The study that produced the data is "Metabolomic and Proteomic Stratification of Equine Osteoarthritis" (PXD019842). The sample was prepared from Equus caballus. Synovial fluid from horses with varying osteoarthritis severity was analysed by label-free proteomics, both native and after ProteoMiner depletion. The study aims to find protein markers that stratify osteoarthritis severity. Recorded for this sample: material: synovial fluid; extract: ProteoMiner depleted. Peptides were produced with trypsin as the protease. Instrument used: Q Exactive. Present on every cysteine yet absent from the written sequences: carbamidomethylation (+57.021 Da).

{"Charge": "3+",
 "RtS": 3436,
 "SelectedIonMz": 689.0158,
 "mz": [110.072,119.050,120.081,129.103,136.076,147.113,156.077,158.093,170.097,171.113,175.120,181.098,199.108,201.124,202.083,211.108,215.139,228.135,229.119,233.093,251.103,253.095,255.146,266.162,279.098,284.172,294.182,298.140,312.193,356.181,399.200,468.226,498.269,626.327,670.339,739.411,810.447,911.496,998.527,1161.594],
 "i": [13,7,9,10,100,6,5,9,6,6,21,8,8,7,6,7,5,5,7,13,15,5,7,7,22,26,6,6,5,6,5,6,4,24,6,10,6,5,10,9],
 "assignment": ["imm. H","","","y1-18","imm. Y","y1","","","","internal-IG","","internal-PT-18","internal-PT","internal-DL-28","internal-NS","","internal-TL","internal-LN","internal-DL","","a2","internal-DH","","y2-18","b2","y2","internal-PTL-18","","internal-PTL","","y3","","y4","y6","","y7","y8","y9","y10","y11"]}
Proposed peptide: YDLNSPTLYSTAIGAVDHK (prob. 99%)
Modified residues: none | Molecular formula: C92H141N23O31 | Calculated mass: 2064.0164 Da | Precursor error: +4.4 ppm | Cleavages seen: 11 of 18 | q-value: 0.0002 | Observed mass: 2064.026 Da